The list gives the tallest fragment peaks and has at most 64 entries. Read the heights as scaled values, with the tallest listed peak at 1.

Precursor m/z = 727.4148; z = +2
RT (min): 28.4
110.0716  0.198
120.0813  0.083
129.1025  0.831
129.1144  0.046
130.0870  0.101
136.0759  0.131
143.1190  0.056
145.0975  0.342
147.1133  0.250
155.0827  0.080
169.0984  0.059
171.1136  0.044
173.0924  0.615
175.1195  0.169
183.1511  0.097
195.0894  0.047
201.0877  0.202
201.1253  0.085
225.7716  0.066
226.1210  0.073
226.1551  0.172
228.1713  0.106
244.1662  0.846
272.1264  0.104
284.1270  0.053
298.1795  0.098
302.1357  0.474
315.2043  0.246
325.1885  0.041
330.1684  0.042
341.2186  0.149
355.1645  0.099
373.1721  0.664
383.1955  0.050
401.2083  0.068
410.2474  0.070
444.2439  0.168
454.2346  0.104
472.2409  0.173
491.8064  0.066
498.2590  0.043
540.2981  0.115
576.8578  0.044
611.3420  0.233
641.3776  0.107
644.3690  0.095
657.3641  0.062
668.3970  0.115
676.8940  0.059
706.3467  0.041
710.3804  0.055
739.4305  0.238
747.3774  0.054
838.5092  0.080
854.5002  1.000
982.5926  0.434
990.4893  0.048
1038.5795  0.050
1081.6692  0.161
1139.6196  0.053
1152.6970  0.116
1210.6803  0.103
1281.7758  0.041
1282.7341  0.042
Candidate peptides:
  TAEAVKPISLEAPK 99%
PTMs: none; Calculated monoisotopic mass: 1452.8188 Da; Precursor mass error: -2.6 ppm; Order not fixed by the main ion series: P7-I8, S9-L10
Peak labels: {"147.1133": "y1", "244.1662": "y2", "315.2043": "y3", "444.2439": "y4", "644.3690": "y6", "854.5002": "y8", "982.5926": "y9", "491.8064": "y9++", "1081.6692": "y10", "1152.6970": "y11", "576.8578": "y11++", "641.3776": "y12++", "676.8940": "y13++", "173.0924": "b2", "302.1357": "b3", "373.1721": "b4", "472.2409": "b5", "1139.6196": "b11", "1210.6803": "b12", "129.1025": "y1-H2O", "130.0870": "y1-NH3", "226.1551": "y2-H2O", "298.1795": "y3-NH3", "540.2981": "y5-NH3", "739.4305": "y7-H2O", "155.0827": "b2-H2O", "284.1270": "b3-H2O", "355.1645": "b4-H2O", "454.2346": "b5-H2O", "145.0975": "a2", "143.1190": "int(AV-CO)", "169.0984": "int(AP)", "171.1136": "int(AV)", "201.0877": "int(AE)", "201.1253": "int(IS)", "228.1713": "int(VK)", "272.1264": "int(AEA)", "330.1684": "int(SLE)", "611.3420": "int(PISLEA)"}

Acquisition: Proteins were digested with trypsin. Frag. method: HCD.